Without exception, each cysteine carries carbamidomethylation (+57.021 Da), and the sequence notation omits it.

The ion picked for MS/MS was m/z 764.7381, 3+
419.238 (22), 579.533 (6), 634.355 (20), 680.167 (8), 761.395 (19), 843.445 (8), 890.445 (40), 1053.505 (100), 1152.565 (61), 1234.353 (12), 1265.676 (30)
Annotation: 419.238 (y3), 761.395 (y6), 890.445 (y7), 1053.505 (y8), 1152.565 (y9), 1265.676 (y10)
Leading candidate: ALEMGAVEILIVYENLDIMR [90%]
Modifications: none
Elemental formula: C102H170N24O31S2
Calculated mass: 2291.1905 Da
Matched intensity: 83%
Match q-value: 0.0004
Measured neutral mass: 2291.192 Da
Residues whose order the peaks leave open: A1-L10, N15-D17, I18-R20

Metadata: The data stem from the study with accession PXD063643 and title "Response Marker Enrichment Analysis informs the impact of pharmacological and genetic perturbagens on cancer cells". Origin (species): Homo sapiens. Recorded for this sample: strain: MV4-11; material: acute myeloid leukaemia cell line cells; health: acute myeloid leukaemia; extract: phosphopeptide enrichment (TiO2). enzyme=trypsin. Spectrometer: Q Exactive.